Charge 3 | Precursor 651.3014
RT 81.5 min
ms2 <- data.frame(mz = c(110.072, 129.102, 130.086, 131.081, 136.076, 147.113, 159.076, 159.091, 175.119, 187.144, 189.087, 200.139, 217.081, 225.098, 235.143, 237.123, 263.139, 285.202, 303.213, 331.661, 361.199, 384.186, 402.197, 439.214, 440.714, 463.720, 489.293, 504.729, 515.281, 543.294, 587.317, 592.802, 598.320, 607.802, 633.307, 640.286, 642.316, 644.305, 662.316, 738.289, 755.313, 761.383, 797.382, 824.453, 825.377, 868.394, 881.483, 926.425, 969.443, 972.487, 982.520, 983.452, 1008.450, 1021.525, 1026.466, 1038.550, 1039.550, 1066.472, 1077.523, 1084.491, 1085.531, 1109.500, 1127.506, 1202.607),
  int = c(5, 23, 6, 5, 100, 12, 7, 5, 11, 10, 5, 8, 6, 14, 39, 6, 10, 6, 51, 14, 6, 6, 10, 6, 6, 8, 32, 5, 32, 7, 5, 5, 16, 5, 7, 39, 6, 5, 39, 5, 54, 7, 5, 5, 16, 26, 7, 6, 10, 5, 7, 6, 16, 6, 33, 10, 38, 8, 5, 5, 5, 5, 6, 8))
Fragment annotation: 136.076 is imm(Y), 755.313 is y5, 303.213 is y2, 640.286 is y4, 662.316 is b6, 1026.466 is y8, 515.281 is b5, 489.293 is y3, 868.394 is y6, 129.102 is y1-18, 598.320 is b6-64, 1008.450 is y8-18, 825.377 is b7, 331.661 is b6(2+), 147.113 is y1, 402.197 is b4, 969.443 is y7, 463.720 is b8(2+), 761.383 is b7-64, 159.076 is int. GT, 130.086 is y1-17, 1127.506 is y9, 983.452 is b9, 384.186 is b4-18, 285.202 is y2-18, 926.425 is b8, 217.081 is int. TD, 1109.500 is y9-18, 159.091 is imm(W), 1084.491 is b10, 644.305 is b6-18, 131.081 is int. GT-28, 738.289 is y5-17, 797.382 is a7, 504.729 is y8-18(2+), 189.087 is int. TD-28
Top candidate: KGTDIM[Oxidation]YTGTLDC[Trioxidation]WRK (very likely, 90%)
Mass error: +0.4 ppm
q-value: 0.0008
Protein: ADP/ATP translocase 2 (Slc25a5, P51881)
Location: 245-260
Protein's organism: Mus musculus
Order not shown by the fragments: K1-D4

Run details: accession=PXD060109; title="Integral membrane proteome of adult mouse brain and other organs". The sample was obtained from Mus musculus. Experimental condition: genotype: wild type; material: bladder; extract: integral membrane fraction (carbonate-extracted); time: adult. For digestion, trypsin was used.